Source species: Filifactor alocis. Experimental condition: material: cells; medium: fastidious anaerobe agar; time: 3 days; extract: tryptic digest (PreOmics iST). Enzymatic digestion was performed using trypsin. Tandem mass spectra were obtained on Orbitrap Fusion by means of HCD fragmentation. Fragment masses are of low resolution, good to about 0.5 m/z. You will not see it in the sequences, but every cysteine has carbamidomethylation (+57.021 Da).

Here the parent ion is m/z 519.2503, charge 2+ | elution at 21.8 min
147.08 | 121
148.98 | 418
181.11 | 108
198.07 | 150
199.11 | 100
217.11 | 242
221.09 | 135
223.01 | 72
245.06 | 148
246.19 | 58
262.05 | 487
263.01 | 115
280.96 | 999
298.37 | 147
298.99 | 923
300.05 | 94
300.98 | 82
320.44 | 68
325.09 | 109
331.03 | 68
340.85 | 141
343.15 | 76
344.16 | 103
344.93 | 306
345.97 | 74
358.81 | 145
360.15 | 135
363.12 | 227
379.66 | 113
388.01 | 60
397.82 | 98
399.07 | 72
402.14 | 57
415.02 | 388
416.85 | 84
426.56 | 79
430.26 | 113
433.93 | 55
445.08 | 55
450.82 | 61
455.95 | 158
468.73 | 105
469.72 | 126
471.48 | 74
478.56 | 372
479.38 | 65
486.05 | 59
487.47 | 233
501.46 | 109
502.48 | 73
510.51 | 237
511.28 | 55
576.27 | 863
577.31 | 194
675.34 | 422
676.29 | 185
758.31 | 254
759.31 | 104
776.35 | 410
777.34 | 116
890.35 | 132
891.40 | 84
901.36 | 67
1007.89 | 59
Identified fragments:
y1 +K	147.08
y2 +V	246.19
y3 +N	360.15
y5 +SE	576.27
y6 +V	675.34
y7 +T	776.35
y8 +N	890.35
b2 +M[Oxidation]N	262.05
b3 +T	363.12
y3-NH3	343.15
b2-NH3	245.06
b4-NH3	445.08
precursor-H2O++	510.51
y5 13C	577.31
y6 13C	676.29
y7 13C	777.34
Candidate: M[Oxidation]NTVSENVK (prob. 99%)
Modifications: oxidation on M1 | Explained intensity: 33% | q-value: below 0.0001 | Protein: Copper amine oxidase domain protein (HMPREF0389_01546, D6GTV7) | Species: Filifactor alocis | Precursor neutral mass: 1036.486 Da